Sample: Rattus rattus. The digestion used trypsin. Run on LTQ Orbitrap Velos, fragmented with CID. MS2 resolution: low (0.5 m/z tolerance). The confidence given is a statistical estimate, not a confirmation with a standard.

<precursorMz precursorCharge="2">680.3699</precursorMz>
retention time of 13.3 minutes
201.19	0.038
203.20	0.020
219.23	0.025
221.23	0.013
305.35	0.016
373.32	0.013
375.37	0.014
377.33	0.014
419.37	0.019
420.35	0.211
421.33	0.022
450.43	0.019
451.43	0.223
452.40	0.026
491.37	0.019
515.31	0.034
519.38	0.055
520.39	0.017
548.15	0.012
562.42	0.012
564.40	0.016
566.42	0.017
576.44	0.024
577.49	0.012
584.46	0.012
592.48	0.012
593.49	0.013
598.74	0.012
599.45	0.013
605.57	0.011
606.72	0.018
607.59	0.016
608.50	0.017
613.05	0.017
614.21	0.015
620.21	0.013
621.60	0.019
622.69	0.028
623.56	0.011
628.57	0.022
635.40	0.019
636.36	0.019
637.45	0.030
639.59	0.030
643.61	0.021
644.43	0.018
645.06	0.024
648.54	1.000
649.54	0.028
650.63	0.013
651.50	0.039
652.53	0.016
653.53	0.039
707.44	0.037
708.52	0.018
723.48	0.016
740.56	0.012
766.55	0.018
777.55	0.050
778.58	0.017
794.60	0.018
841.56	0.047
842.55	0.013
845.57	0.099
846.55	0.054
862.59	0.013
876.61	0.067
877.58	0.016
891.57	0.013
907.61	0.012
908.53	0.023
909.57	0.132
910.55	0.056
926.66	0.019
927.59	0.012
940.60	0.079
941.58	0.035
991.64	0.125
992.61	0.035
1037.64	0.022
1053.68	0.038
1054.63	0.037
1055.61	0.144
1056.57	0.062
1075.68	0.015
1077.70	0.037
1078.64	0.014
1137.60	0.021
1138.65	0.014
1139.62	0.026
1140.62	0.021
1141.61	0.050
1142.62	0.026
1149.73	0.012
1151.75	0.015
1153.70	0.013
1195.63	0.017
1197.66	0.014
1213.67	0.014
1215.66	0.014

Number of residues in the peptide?
The peptide has 7 residues.

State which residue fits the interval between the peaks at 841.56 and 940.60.
The interval measures 99.04 and matches valine (V), residue mass 99.07.

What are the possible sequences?
1. [iTRAQ8plex]-DVGM[Oxidation]ADK[iTRAQ8plex] (prob. 99%)

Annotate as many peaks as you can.
b1 (420.35), y1 (451.43), y1 isotope (452.40), b2 (519.38), b2 isotope (520.39), b3 (576.44), b3 isotope (577.49), y3 (637.45), y5 (841.56), y5 isotope (842.55), b6 (909.57), b6 isotope (910.55), y6 (940.60), y6 isotope (941.58)